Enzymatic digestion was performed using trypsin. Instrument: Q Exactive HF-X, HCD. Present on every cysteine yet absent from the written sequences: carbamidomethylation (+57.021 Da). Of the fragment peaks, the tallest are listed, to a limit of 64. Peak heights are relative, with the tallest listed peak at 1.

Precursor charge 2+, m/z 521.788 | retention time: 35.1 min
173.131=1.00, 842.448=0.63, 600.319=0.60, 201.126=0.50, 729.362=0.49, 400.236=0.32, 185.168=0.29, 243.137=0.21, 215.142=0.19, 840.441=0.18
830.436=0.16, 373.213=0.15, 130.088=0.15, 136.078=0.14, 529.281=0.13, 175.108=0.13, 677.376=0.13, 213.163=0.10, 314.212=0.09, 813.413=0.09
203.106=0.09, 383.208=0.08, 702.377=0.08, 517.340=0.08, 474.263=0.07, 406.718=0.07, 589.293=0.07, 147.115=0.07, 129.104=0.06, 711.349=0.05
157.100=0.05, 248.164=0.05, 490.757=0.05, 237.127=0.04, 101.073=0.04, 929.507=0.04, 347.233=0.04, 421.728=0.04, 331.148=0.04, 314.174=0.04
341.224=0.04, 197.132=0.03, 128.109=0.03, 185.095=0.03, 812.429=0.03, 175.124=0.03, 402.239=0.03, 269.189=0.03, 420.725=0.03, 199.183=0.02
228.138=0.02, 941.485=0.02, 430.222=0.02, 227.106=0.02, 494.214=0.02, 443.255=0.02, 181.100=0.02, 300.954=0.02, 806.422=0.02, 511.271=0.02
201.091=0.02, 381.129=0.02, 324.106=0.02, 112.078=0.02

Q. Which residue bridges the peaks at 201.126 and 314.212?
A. For a gap of 113.086, the match is leucine or isoleucine (L/I), with residue mass 113.084.

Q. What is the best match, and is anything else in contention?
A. SILEAEPQR
Assignment confidence: 99%

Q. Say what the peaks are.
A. 101.073 [imm. Q]; 173.131 [a2]; 175.124 [y1]; 201.091 [EA internal]; 201.126 [b2]; 215.142 [LE-CO internal]; 227.106 [EP internal]; 243.137 [LE internal]; 314.174 [LEA internal]; 314.212 [b3]; 383.208 [y3-NH3]; 400.236 [y3]; 421.728 [y7(2+)]; 443.255 [b4]; 511.271 [y4-H2O]; 529.281 [y4]; 600.319 [y5]; 711.349 [y6-H2O]; 729.362 [y6]; 842.448 [y7]

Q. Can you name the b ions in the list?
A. b2, b3 and b4.